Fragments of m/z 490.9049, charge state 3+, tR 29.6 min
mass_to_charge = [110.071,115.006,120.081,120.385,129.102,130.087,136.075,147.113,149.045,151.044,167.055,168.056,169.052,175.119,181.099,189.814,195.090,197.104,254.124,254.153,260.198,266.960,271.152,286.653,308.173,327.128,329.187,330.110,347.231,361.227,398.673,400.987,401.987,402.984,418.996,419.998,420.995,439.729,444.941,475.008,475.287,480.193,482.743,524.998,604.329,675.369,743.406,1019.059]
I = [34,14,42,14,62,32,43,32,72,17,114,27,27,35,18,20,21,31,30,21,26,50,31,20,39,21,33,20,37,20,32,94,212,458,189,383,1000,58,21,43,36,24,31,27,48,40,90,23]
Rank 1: LGHVNC[Carbamidomethyl]DAEQSIK (high, 90%)
Molecular formula: C60H99N19O22S; Precursor mass error: -0.3 ppm; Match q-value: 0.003
Fragment matches:
- y1 +K, 147.11
- y2 +I, 260.20
- y3 +S, 347.23
- y4 +Q, 475.29
- y5 +E, 604.33
- y6 +A, 675.37
- b3 +LGH, 308.17
- b7^2, 398.67
- y1-18, 129.10
- y1-17, 130.09
- y6-18^2, 329.19
- imm H, 110.07

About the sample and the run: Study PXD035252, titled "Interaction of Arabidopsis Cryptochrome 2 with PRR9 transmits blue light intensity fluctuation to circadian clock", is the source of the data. Sample from Arabidopsis thaliana. Two-week-old PRR9:PRR9-GFP seedlings, 5 h blue light; GFP-Trap immunoprecipitation, on-bead trypsin digestion; 20 cm EASY-Spray C18 nanoLC, 75 min gradient; Orbitrap Fusion Lumos DDA with HCD; Proteome Discoverer 2.4 with phosphorylation as variable modification. Sample details: genotype: PRR9:PRR9-GFP transgenic; material: seedlings; treatment: blue light 40 µmol m-2 s-1; time: 5 h blue light from ZT0 (ZT5); medium: MS medium with 3% sucrose; extract: GFP-Trap immunoprecipitation of PRR9-GFP, on-bead trypsin digest. Protease used: trypsin. Acquisition details: instrument Orbitrap Fusion Lumos, fragmentation HCD.